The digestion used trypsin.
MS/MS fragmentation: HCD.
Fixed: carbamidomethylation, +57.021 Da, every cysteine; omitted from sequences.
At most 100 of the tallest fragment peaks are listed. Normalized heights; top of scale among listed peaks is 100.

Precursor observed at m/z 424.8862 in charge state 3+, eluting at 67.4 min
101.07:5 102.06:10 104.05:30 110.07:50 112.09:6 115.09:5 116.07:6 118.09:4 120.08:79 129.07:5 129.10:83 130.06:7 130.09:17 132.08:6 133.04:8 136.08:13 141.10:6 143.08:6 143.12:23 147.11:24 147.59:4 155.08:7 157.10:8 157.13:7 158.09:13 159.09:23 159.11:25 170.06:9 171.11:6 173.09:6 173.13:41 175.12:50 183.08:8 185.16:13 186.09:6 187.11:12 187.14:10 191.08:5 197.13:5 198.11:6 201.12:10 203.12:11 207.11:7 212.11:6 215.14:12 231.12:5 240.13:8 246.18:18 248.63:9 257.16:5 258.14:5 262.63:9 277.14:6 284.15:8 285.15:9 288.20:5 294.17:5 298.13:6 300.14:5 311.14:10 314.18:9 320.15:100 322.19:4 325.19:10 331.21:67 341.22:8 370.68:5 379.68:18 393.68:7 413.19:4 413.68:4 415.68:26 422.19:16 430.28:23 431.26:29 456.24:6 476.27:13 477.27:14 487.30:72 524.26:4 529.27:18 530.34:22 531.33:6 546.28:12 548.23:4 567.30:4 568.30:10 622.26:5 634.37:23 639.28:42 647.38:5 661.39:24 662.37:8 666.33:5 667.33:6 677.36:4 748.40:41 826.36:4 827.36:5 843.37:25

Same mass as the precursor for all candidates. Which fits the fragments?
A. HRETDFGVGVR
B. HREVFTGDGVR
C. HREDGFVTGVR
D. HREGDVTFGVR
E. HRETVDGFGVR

Candidate A.

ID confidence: confident, 99%
Annotated peaks: E immonium 102.06, H immonium 110.07, R-NH3 immonium 112.09, F immonium 120.08, int(GV-CO) 129.10, b(2)²⁺ 147.59, int(GV) 157.10, y(1)-NH3 158.09, y(1) 175.12, b(3)²⁺ 212.11, y(2)-NH3 257.16, b(4)²⁺ 262.63, b(2)-NH3 277.14, y(8)³⁺ 284.15, b(2) 294.17, b(5)-H2O²⁺ 311.14, y(3)-NH3 314.18, b(5)²⁺ 320.15, y(3) 331.21, b(6)²⁺ 393.68, b(7)-H2O²⁺ 413.19, b(7)-H2O²⁺ isotope 413.68, b(7)²⁺ 422.19, y(4) 430.28, y(5) 487.30, b(4) 524.26, y(10)²⁺ 568.30, b(5)-NH3 622.26, y(6) 634.37, b(5) 639.28, b(7) 843.37